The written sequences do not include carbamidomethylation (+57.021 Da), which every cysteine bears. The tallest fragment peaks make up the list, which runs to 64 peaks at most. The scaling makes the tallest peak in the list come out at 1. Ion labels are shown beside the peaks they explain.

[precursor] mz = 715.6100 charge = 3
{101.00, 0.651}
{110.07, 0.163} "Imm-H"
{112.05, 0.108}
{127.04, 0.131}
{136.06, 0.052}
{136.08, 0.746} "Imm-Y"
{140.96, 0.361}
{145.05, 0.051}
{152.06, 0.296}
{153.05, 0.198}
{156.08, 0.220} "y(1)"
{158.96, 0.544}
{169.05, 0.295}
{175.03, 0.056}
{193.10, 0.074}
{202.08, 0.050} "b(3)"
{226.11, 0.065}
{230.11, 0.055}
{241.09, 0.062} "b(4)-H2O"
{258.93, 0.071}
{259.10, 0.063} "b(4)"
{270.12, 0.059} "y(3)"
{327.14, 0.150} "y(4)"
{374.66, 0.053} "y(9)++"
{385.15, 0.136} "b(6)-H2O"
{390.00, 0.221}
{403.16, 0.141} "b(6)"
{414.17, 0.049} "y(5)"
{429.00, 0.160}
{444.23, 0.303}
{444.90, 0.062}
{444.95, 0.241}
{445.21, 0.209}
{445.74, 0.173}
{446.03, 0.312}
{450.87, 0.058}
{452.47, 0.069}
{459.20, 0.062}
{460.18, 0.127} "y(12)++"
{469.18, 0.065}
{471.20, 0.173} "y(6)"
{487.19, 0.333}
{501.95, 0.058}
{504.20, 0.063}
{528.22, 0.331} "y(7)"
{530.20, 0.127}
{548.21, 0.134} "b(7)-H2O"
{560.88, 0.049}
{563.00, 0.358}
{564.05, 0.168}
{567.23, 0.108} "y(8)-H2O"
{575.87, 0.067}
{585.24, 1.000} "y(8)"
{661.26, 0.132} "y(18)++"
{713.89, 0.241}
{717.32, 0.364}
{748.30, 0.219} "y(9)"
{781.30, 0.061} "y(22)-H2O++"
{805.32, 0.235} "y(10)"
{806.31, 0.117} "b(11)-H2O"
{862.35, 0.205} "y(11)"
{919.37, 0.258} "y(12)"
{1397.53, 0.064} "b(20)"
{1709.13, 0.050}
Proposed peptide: GGSGGSYGGGSGSGGGSGGGYGGGSGGGH [99%]
Modifications: none
Chemical formula: C82H117N31O38
Error: -4.4 ppm
Explained intensity: 43%
Bond coverage: 15 of 28
From protein: Keratin, type I cytoskeletal 9 (KRT9, P35527)
Location: 514-542

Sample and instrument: The sample material stems from Homo sapiens. Recorded for this sample: extract: multidrug inhibitor bead kinase enrichment; method: 2 m monolithic silica-C18 column, Q Exactive. Fragmented using HCD.